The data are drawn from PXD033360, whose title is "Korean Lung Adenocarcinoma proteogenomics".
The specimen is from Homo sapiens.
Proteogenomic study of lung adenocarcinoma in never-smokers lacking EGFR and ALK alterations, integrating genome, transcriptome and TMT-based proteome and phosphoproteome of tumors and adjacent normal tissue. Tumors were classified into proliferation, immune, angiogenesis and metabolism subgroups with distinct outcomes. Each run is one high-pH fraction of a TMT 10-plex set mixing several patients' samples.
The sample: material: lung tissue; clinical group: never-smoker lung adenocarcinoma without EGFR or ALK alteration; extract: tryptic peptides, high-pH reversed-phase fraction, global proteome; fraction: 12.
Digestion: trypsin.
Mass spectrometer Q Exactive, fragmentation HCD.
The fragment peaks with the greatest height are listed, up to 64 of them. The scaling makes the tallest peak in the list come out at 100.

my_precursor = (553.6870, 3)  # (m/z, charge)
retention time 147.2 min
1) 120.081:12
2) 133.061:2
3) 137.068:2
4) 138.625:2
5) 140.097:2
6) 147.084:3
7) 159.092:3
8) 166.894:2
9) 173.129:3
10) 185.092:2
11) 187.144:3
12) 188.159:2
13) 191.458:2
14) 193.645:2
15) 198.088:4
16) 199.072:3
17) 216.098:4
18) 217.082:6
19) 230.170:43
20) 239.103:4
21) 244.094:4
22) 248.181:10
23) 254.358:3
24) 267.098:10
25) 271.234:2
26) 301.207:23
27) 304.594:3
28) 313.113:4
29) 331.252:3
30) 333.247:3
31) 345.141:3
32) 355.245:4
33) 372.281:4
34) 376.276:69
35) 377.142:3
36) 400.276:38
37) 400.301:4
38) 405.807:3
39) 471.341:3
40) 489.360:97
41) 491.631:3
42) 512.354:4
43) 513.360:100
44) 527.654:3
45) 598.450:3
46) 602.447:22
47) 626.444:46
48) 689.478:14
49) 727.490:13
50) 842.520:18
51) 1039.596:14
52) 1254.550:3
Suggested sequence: [TMT6plex]-AVLITDQSILK[TMT6plex] (99%)
Elemental formula: C70[13C]8H137N15[15N]2O21 | Calculated mass: 1658.0384 Da | Precursor mass error: +0.5 ppm | Explained intensity: 82% | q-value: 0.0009 | Source protein: Rab proteins geranylgeranyltransferase component A 2 (CHML, P26374) | Observed mass: 1658.039 Da | Order taken from the database: none
Marked peaks:
513.360	b3
489.360	y2
376.276	y1
626.444	b4
230.170	cleaved tag
400.276	b2
301.207	b1
602.447	y3
842.520	b6
689.478	y4
1039.596	b8-H2O
727.490	b5
217.082	TD internal
372.281	a2
244.094	DQ internal
198.088	QS-H2O internal
216.098	QS internal
598.450	a4
199.072	TD-H2O internal
345.141	TDQ internal